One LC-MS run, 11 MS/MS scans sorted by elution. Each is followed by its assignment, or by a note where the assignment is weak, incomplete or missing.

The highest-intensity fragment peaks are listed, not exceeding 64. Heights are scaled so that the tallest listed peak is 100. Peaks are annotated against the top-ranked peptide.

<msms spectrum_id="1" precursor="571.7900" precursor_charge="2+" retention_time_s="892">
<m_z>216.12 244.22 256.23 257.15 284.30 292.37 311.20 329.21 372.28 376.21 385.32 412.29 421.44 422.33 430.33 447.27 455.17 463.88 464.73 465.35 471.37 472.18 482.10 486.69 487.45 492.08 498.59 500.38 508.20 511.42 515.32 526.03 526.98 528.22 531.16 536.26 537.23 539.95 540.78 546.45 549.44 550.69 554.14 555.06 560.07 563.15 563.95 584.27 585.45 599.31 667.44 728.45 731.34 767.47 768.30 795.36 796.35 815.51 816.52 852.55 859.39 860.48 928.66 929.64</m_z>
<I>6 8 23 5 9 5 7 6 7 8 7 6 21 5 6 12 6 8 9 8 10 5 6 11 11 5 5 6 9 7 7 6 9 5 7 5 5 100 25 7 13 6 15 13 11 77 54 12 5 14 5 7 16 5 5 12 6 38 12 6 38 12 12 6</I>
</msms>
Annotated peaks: y3 376.21, y4 447.27, y5 584.27, y6 731.34, y7 859.39, y8++ 486.69, b2 284.30, b3 412.29, b6 767.47, y2-H2O 244.22, a2 256.23, parent-H2O++ 563.15, y5 isotope 585.45, y7 isotope 860.48
Potential peptides:
#1 (cam)-LLQM(ox)HANSR, probability 0.55

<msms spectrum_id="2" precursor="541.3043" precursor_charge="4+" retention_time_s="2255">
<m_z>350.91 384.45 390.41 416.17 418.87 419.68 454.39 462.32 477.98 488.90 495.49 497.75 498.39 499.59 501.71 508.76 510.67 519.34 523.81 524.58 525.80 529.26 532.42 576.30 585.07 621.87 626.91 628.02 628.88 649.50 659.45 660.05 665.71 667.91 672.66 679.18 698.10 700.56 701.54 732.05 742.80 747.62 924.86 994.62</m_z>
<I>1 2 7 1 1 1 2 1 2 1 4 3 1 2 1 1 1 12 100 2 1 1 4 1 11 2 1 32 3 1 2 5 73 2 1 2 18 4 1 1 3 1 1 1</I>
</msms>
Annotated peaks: y6 700.56, y10++ 585.07, y10+++ 390.41, y13++ 742.80, y17+++ 628.02, y18+++ 665.71, y19+++ 698.10, b5 495.49, b10++ 497.75, b13++ 667.91, y6 isotope 701.54
Potential peptides:
#1 APIGRPSPMSPWGKPTLGK(cam)K, probability 0.60
#2 APIGRPSPMSPWGKPTLGKK(cam), probability 0.05

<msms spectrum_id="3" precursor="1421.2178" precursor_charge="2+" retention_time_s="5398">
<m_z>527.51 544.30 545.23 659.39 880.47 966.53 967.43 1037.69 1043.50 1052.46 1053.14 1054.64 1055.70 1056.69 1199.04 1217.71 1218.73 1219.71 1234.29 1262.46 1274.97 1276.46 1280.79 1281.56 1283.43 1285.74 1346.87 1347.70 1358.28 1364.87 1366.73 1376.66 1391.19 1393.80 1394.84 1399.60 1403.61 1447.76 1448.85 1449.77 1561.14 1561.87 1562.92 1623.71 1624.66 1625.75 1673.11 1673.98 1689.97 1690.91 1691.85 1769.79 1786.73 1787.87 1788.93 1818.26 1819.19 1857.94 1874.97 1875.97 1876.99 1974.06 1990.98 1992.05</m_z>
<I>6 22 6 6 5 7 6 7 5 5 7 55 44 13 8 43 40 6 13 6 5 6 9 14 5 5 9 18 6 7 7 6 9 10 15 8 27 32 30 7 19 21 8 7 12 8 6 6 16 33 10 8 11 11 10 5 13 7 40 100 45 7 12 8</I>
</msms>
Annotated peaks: y4 544.30, y5 659.39, y11 1347.70, y13 1561.87, y14 1690.91, y15 1819.19, y16 1875.97, y17 1990.98, y21++ 1234.29, y23++ 1364.87, b8 966.53, b11 1280.79, b12 1393.80, b14 1623.71, b15 1786.73, y4-NH3 527.51, y9-H2O 1037.69, y16-H2O 1857.94, y17-NH3 1974.06, b11-H2O 1262.46, b12-NH3 1376.66, b15-NH3 1769.79, y4 isotope 545.23, y13 isotope 1562.92, y14 isotope 1691.85, b15 isotope 1787.87, y16 isotope 1876.99, y17 isotope 1992.05
Potential peptides:
#1 IC(cam)TAYELDGKEITEYPAN(deam)LDQLKR, probability 0.80
#2 IC(cam)TAYELDGKEITEYPANLDQ(deam)LKR, probability 0.05

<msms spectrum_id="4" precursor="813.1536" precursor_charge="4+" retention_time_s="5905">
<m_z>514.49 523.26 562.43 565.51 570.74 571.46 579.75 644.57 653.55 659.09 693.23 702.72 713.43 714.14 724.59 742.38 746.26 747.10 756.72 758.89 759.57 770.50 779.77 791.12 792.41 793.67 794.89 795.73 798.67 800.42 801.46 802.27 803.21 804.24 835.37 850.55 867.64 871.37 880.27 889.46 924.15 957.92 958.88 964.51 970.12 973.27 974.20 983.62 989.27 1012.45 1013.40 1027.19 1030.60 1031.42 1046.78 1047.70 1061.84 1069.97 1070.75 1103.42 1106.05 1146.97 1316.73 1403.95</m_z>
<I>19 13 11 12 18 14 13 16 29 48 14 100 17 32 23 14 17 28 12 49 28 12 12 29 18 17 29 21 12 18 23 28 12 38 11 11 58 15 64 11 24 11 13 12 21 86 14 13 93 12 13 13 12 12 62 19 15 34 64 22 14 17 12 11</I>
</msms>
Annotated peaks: y8 889.46, y12 1316.73, y12++ 659.09, y13++ 702.72, y14++ 758.89, y16++ 880.27, y17++ 973.27, y18++ 1046.78, y19++ 1103.42, y20++ 1146.97, y26+++ 970.12, y27+++ 989.27, b10++ 523.26, b11++ 579.75, b12++ 653.55, b15++ 867.64, b16++ 924.15, y7-H2O 742.38
Potential peptides:
#1 (cam)-NNGGGHLNHSLFWELLSPNSEEKGTVVEK, probability 0.15
#2 NNGGGH(cam)LNHSLFWELLSPNSEEKGTVVEK, probability 0.10
#3 NNGGGHLNH(cam)SLFWELLSPNSEEKGTVVEK, probability 0.10

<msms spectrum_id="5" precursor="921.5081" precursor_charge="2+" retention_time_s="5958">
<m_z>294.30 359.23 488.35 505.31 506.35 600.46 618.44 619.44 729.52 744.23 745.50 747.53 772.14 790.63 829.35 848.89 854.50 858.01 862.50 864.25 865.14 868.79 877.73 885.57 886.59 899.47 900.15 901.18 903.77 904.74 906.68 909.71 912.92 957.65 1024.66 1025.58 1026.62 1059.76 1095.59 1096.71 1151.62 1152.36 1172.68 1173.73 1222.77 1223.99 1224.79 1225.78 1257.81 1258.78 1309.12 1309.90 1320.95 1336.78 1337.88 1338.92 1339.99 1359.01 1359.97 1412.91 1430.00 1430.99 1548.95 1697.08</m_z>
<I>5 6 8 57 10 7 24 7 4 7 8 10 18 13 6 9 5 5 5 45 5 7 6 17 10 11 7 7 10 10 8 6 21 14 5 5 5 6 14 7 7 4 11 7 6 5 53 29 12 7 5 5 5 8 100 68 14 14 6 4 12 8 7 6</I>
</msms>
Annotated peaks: y2 294.30, y4 505.31, y5 618.44, y6 747.53, y8 957.65, y11 1257.81, y12 1359.01, y13 1430.00, y14++ 772.14, y16++ 864.25, b9 885.57, b11 1095.59, b12 1224.79, b13 1337.88, b15 1548.95, b16++ 848.89, y4-NH3 488.35, y5-H2O 600.46, y13-NH3 1412.91, b13-NH3 1320.95, a13 1309.90, parent-H2O++ 912.92, y4 isotope 506.35, y5 isotope 619.44, b9 isotope 886.59, b12 isotope 1225.78, y11 isotope 1258.78, b13 isotope 1338.92, y12 isotope 1359.97, y13 isotope 1430.99
Potential peptides:
#1 N(deam)AIIATGSRPIEIPNFK, probability 0.95
Molecular formula: C83H136N22O25
Calculated mass: 1841.0047 Da
Explained intensity: 72%
Cleavages seen: 11 of 16
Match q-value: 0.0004

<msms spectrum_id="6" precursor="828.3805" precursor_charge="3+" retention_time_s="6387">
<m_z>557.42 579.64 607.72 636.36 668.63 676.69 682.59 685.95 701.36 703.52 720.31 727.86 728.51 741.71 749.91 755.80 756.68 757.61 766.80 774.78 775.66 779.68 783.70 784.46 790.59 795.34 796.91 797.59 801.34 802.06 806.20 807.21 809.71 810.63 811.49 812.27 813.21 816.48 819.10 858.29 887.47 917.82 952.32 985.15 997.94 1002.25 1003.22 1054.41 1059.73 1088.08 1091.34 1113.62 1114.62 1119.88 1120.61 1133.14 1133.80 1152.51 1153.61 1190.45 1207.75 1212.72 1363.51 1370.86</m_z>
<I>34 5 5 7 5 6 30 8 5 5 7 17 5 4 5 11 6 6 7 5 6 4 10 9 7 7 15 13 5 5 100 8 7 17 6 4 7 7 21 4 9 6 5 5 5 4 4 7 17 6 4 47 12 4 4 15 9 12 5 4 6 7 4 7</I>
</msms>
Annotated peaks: y6 701.36, y7 887.47, y9 1113.62, y9++ 557.42, y10 1212.72, y17++ 1059.73, y18++ 1133.14, y18+++ 755.80, b6 858.29, b9++ 636.36, b10++ 685.95, b17++ 1120.61, y9 isotope 1114.62
Potential peptides:
#1 W(diox)FNTNYHYIVPEWDNVEPK, probability 0.90
Molecular formula: C117H155N27O34
Calculated mass: 2482.1230 Da
Explained intensity: 28%
Cleavages seen: 8 of 18
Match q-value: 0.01

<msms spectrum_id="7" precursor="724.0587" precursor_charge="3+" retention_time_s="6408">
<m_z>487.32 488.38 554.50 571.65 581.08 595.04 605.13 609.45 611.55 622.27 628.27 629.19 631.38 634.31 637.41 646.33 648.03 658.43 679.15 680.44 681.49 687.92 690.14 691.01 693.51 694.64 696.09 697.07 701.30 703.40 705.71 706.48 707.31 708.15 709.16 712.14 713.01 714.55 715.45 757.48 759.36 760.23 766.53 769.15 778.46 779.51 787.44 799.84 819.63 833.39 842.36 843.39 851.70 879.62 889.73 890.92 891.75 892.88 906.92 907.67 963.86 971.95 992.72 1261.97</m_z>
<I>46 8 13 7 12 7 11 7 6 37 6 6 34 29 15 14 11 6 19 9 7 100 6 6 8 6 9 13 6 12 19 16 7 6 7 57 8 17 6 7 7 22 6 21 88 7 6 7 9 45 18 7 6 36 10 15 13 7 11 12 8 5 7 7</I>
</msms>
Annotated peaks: y4 487.32, y5 634.31, y7 778.46, y9 992.72, y12++ 646.33, b4 554.50, b6 766.53, b7 879.62, b12++ 697.07, b14++ 769.15, b15++ 842.36, b16++ 890.92, b10-H2O++ 581.08, b11-H2O++ 631.38, b12-H2O++ 687.92, y4 isotope 488.38, y7 isotope 779.51
Potential peptides:
#1 (cam)-RLNLPDLPTTTIGSFPQSR, probability 0.65

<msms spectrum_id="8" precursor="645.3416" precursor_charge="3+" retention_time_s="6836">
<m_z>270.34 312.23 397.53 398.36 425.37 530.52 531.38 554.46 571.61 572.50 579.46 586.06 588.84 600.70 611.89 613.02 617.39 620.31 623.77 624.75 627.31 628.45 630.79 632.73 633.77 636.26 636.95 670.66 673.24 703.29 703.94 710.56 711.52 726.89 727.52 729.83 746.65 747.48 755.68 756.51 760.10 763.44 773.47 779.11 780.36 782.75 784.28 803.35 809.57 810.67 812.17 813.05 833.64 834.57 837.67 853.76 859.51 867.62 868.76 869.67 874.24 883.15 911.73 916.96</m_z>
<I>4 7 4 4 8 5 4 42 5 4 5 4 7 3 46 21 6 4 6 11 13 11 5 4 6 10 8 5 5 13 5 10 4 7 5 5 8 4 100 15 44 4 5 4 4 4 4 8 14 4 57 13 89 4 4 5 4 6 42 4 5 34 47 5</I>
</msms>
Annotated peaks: -
Potential peptides: no reliable match

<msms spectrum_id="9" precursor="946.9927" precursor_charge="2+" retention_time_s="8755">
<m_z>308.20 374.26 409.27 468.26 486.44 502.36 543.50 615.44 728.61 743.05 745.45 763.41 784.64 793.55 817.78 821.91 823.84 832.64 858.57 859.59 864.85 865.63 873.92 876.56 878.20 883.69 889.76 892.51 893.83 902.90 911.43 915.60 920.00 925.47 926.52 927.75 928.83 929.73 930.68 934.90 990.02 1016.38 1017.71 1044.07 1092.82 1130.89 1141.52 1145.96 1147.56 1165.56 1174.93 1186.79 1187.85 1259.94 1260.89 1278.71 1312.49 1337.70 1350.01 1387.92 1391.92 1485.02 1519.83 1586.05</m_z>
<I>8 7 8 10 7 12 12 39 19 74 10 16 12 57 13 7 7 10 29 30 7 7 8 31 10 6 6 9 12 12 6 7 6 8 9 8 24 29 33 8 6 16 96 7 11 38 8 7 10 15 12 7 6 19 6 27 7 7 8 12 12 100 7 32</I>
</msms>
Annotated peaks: y3 374.26, y4 502.36, y5 615.44, y6 728.61, y8 930.68, y9 1017.71, y10 1130.89, y11 1259.94, y12 1387.92, y13 1485.02, y13++ 743.05, y14 1586.05, y14++ 793.55, b2 308.20, b3 409.27, b6 763.41, b7 876.56, b10 1165.56, b11 1278.71, b12 1391.92, b13 1519.83, y14-H2O++ 784.64, b6-H2O 745.45, b7-H2O 858.57, b10-H2O 1147.56, y7 or b7-NH3 859.59
Potential peptides:
#1 (cam)-SYTPQEISAMILQNLK, probability 0.55

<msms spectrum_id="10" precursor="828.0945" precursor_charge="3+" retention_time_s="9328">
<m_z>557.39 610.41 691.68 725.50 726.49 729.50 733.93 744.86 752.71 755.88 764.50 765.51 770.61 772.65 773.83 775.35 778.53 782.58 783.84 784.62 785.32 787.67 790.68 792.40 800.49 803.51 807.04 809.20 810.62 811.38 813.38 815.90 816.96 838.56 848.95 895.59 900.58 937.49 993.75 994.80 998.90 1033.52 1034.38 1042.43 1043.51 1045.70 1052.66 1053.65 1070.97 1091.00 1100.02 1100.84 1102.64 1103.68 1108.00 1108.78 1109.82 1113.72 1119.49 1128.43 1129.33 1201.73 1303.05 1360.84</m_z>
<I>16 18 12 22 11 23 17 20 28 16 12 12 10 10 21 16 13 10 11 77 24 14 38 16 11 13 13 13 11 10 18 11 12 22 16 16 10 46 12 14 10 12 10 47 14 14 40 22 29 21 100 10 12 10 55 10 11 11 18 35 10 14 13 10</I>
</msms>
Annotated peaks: y5 610.41, y6 725.50, y7 838.56, y9 1052.66, y19++ 1042.43, y20++ 1100.02, b8 900.58, b10 1102.64, b11 1201.73, b18++ 993.75, b20++ 1108.00, b21+++ 784.62, y6 isotope 726.49, y9 isotope 1053.65, b10 isotope 1103.68
Potential peptides:
#1 (cam)-NIDGSKDISDVTKDVIDILDHL, probability 0.50
#2 NIDGSK(cam)DISDVTKDVIDILDHL, probability 0.15
#3 NIDGSKD(cam)ISDVTKDVIDILDHL, probability 0.05

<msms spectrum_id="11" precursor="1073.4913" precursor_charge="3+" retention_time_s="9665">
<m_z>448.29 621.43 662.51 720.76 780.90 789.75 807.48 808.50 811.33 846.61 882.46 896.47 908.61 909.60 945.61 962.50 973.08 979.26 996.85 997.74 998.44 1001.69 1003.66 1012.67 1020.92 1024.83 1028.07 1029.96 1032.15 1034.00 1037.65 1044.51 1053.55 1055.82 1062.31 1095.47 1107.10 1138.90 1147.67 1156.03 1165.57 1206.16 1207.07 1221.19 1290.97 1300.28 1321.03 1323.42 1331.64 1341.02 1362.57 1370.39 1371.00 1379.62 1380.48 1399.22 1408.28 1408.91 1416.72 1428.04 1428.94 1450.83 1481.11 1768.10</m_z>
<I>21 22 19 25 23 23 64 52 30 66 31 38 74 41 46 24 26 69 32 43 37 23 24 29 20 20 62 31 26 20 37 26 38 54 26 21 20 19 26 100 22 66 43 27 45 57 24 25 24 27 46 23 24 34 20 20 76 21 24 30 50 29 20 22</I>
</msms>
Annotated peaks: y6 807.48, y9 1165.57, y16++ 962.50, b16++ 846.61, b21++ 1156.03, b22++ 1206.16, b24++ 1379.62, b15-H2O++ 780.90, a13 1323.42, b15++ or y20+++ 789.75, y8 or b9 979.26, b24-H2O++ or b24-NH3++ 1370.39
Potential peptides:
#1 VTDADFDSKVESGVQLVDFWATWC(cam)GPC(cam)K selected as M+1, probability 0.60
#2 VTDADFDSKVESGVQ(deam)LVDFWATWC(cam)GPC(cam)K, probability 0.15

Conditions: Sample species: Staphylococcus aureus subsp. aureus str. Newman. The proteins were cleaved with trypsin. Fragmentation method: CID. MS2 resolution: low (0.5 m/z tolerance).